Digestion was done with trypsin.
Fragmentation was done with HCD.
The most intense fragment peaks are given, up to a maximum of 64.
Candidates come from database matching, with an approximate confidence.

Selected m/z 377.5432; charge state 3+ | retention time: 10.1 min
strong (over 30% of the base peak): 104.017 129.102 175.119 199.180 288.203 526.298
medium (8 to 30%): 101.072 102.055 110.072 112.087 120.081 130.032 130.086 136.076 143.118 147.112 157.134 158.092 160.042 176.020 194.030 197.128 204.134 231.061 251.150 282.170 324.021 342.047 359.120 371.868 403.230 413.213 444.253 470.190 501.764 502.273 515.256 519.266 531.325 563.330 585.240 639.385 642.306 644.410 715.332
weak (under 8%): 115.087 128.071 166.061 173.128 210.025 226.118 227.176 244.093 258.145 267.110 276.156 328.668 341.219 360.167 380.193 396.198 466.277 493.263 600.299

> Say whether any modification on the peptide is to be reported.
Yes, deamidation on N2.

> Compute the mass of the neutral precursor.
Taking the proton mass 1.00728 off the m/z and then multiplying by 3 gives 1129.608 Da.

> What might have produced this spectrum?
#1 KN[+0.9840]DQIKDLR (confidence 90%)
#2 KNDQ[+0.9840]IKDLR (confidence 10%)
The peaks do not settle the modification site.

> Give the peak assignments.
175.12 is y1, 288.20 is y2, 403.23 is y3, 531.33 is y4, 644.41 is y5, 444.25 is y7²⁺, 501.76 is y8²⁺, 600.30 is b5, 158.09 is y1-NH3, 226.12 is b2-H2O, 470.19 is b4-NH3, 413.21 is b7-H2O²⁺, 371.87 is precursor-NH3³⁺, 359.12 is internal N[+0.9840]DQ, 101.07 is Imm-Q, 112.09 is Imm-R-NH3

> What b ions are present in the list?
b5.

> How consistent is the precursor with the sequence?
m/z calculated: 377.5437. Resulting error: -1.2 ppm.

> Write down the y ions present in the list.
y1, y2, y3, y4, y5, y7 and y8.

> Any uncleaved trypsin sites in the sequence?
2 (after K1 and K6).